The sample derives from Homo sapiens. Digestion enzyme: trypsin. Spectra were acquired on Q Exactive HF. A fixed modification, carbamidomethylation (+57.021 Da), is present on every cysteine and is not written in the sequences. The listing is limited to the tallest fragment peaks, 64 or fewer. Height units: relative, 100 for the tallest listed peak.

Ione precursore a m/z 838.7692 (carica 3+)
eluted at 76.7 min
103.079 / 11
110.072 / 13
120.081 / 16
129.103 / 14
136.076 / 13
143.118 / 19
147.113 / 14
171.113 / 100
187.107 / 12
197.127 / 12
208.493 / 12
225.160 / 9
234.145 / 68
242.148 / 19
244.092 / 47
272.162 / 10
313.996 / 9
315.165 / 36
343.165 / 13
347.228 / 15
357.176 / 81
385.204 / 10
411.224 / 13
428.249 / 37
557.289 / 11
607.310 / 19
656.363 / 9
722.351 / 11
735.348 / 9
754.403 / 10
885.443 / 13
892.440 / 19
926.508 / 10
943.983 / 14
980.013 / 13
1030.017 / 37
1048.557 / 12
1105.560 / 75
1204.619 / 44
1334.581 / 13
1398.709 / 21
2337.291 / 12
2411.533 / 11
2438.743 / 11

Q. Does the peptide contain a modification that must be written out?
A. The answer is no.

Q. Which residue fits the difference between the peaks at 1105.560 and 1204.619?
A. The two peaks differ by 99.059; this matches valine (V), residue mass 99.068.

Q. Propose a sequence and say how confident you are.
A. LGADVTAVEFLGHVGGVGIDMEISK, probability 99%

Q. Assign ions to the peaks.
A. Imm-H 110.072, Imm-F 120.081, y1-18 129.103, a2 143.118, y1 147.113, b2 171.113, y2 234.145, b3 242.148, int(GAD) 244.092, int(VTA) 272.162, y3 347.228, b4 357.176, int(VGID) 385.204, b6 557.289, y5 607.310, y17-18^2 885.443, y8 892.440, y18^2 943.983, y20^2 1030.017, y11 1105.560, y12 1204.619, y14 1398.709